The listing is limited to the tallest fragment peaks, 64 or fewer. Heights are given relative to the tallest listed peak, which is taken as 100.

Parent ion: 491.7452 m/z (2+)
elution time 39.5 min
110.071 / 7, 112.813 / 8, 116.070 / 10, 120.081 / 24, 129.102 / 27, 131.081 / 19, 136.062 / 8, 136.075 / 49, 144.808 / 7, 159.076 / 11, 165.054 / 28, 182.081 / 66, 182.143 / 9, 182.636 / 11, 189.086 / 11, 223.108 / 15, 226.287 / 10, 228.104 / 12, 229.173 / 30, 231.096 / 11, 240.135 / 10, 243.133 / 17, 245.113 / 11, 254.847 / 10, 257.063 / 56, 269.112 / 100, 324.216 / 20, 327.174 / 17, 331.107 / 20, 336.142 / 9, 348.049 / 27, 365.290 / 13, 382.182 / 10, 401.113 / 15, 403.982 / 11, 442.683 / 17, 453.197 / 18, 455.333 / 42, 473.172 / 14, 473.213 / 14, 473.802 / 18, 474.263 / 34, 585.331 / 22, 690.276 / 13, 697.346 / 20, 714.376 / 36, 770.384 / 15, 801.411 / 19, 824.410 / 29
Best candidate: SAKNALESY (confidence 0.99)
Modified residues: none
Elemental formula: C42H67N11O16
Monoisotopic mass: 981.4767 Da
Precursor error: -0.9 ppm
Cleavages seen: 4 of 8
Source protein: Heat shock 70 kDa protein 1A (HSPA1A, P0DMV8)
Organism: Homo sapiens
Precursor neutral mass: 981.476 Da
Order taken from the database: S1-A2, K3-L6
Peaks accounted for: a2 (131.081) | Y immonium (136.075) | b2 (159.076) | y1 (182.081) | y2 (269.112) | b6 (585.331) | b7-NH3 (697.346) | b7 (714.376) | b8 (801.411) | y7 (824.410)

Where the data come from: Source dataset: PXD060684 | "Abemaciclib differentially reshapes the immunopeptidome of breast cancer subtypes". Sampled organism(s): Homo sapiens. Experimental condition: strain: CAMA-1; material: cell line; health: breast adenocarcinoma (HR+); treatment: vehicle (DMSO). The peptides were not produced by a protease digestion step. Spectrometer: LTQ FT.